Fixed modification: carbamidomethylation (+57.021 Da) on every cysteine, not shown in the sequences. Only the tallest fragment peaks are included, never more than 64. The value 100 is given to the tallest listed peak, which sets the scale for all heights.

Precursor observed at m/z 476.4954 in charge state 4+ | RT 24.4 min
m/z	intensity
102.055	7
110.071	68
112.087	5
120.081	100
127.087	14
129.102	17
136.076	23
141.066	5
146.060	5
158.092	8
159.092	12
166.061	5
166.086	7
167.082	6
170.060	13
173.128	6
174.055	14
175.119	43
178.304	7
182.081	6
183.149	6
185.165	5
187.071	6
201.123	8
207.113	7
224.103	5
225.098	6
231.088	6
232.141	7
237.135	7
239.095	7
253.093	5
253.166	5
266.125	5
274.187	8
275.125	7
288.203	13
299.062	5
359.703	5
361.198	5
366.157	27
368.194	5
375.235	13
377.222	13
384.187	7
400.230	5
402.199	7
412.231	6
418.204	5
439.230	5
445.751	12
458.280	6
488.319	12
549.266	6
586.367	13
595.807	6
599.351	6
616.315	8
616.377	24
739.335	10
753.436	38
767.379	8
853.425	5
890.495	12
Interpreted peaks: 175.119 -> y1 +R | 274.187 -> y2 +V | 375.235 -> y3 +T | 488.319 -> y4 +L | 616.377 -> y5 +Q | 753.436 -> y6 +H | 377.222 -> y6^2+ | 890.495 -> y7 +H | 445.751 -> y7^2+ | 402.199 -> b4 | 549.266 -> b5 +F | 158.092 -> y1-NH3 | 599.351 -> y5-NH3 | 595.807 -> y9-NH3^2+ | 173.128 -> internal-TV-CO | 187.071 -> internal-GE | 201.123 -> internal-TV | 237.135 -> internal-VH | 266.125 -> internal-HQ | 275.125 -> internal-HH | 102.055 -> E immonium | 110.071 -> H immonium | 112.087 -> R-NH3 immonium | 120.081 -> F immonium | 159.092 -> W immonium
Candidates:
* KGESFFW(+31.99)VHHQLTVR | highly likely
Modified residues: dioxidation on W7 | Molecular formula: C88H127N25O23 | Cleavages seen: 9 of 14 | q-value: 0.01 | Neutral mass: 1901.952 Da

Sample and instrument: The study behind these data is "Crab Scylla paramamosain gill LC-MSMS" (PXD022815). The sample was prepared from Scylla paramamosain. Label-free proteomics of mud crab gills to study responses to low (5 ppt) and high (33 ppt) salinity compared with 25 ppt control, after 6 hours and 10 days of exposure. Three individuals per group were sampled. Digest: trypsin. Instrument used: Orbitrap Fusion Lumos. Fragmentation used: HCD.